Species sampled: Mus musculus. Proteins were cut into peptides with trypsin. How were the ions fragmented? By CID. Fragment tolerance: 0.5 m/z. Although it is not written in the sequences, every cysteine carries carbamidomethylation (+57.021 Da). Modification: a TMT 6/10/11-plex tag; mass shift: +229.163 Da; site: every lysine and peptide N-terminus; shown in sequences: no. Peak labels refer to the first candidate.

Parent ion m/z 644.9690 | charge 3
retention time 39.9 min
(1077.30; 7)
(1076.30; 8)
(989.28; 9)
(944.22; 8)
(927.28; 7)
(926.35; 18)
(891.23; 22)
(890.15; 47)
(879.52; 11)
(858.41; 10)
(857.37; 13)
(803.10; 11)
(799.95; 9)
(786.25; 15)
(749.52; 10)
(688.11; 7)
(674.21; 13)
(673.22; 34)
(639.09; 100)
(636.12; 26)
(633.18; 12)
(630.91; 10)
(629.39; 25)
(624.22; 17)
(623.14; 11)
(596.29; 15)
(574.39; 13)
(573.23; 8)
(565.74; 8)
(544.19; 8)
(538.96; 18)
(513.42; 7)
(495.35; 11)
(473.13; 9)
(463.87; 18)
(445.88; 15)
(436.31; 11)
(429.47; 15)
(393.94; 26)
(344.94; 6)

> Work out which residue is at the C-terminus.
Arginine, written R.

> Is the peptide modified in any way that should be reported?
No, there is none to report.

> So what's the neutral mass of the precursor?
1931.885 Da [(m/z − 1.00728) × 3].

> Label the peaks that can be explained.
573.23 y4; 688.11 y5 +D; 344.94 y5++; 803.10 y6 +D; 890.15 y7 +S; 445.88 y7++; 989.28 y8 +V; 495.35 y8++; 1076.30 y9 +S; 538.96 y9++; 574.39 y10++ +A; 630.91 y11++ +L; 544.19 b3 +EGQ; 673.22 b4 +E; 786.25 b5 +L; 857.37 b6 +A; 944.22 b7 +S; 473.13 b7++; 623.14 b10++ +VSD; 749.52 b12++ +DH; 799.95 b13++ +T; 926.35 b7-H2O; 513.42 b8-H2O++; 463.87 b7-H2O++ or y12+++; 639.09 prec-H2O+++; 674.21 b4 13C; 891.23 y7 13C; 927.28 b7-H2O 13C; 1077.30 y9 13C

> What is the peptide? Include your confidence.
{"EGQELASVSDDHTCR": "99%"}

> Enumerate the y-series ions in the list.
y4, y5, y6, y7, y8, y9, y10 and y11.

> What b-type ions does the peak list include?
b3, b4, b5, b6, b7, b10, b12 and b13.

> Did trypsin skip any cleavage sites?
No, none.